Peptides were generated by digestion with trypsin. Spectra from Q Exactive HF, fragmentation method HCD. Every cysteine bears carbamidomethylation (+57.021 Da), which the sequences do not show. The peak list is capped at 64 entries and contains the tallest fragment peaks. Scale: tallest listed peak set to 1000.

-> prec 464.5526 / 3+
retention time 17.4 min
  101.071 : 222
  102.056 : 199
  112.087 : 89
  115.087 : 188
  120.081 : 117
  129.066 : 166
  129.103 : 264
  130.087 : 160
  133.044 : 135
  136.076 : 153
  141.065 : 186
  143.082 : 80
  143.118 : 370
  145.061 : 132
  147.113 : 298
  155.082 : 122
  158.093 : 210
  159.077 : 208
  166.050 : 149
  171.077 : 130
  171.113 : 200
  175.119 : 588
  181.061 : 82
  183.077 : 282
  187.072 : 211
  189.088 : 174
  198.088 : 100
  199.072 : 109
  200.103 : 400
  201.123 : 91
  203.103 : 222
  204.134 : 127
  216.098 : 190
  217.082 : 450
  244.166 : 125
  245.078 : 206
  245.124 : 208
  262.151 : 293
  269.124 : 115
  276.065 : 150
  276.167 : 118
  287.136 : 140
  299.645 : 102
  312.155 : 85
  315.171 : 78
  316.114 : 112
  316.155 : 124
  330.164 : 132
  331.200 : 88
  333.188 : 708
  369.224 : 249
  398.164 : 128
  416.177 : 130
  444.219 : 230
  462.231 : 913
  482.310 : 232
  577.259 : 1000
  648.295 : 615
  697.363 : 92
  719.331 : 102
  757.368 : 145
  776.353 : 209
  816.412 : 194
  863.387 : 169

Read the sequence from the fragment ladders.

The neutral mass of the precursor (m/z 464.5526, 3+) is 1390.636 Da.

With water plus a proton (19.018) as the starting point, the y ladder from the C-terminus reads:
y1 175.119: +156.101 = R
y2 262.151: +87.032 = S
y3 333.188: +71.037 = A
y4 462.231: +129.043 = E
y5 577.259: +115.028 = D
y6 648.295: +71.036 = A
y7 719.331: +71.036 = A
y8 776.353: +57.022 = G
y9 863.387: +87.034 = S
MH+ minus the last y ion: 528.26 = a stretch of undetermined residues

b series read N-terminus first; origin at a proton (1.007):
b2 200.103: +199.096 = a gap consistent with A + Q
b3 287.136: +87.033 = S
b4 416.177: +129.041 = E

The complement of y 863.387 lies 113.09 from b 416.177: L/I

Partial sequence: [199.096]SELSGAADEASR. Each L may be isoleucine.

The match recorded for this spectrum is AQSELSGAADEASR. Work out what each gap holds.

Gap 199.096 -> AQ (199.096)
The whole peptide comes to 1390.632 Da, against 1390.636 measured.

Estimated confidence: 99%
Labelled peaks: 577.259 [y5]; 462.231 [y4]; 333.188 [y3]; 648.295 [y6]; 175.119 [y1]; 217.082 [int. SE]; 200.103 [b2]; 262.151 [y2]; 183.077 [b2-17]; 444.219 [y4-18]; 101.071 [Q immonium]; 187.072 [int. AD]; 158.093 [y1-17]; 776.353 [y8]; 245.124 [y2-17]; 159.077 [int. AS]; 245.078 [int. DE]; 102.056 [E immonium]; 216.098 [int. QS]; 115.087 [int. AA-28]; 141.065 [int. AS-18]; 189.088 [int. SE-28]; 863.387 [y9]; 129.066 [int. GA]; 287.136 [b3]; 145.061 [int. SG]; 330.164 [int. SEL]; 416.177 [b4]; 398.164 [b4-18]; 269.124 [b3-18]; 316.114 [int. ADE]; 199.072 [int. SE-18]; 719.331 [y7]; 198.088 [int. QS-18]; 201.123 [int. LS]; 112.087 [R-17 immonium]; 312.155 [int. SEL-18]; 143.082 [int. AA]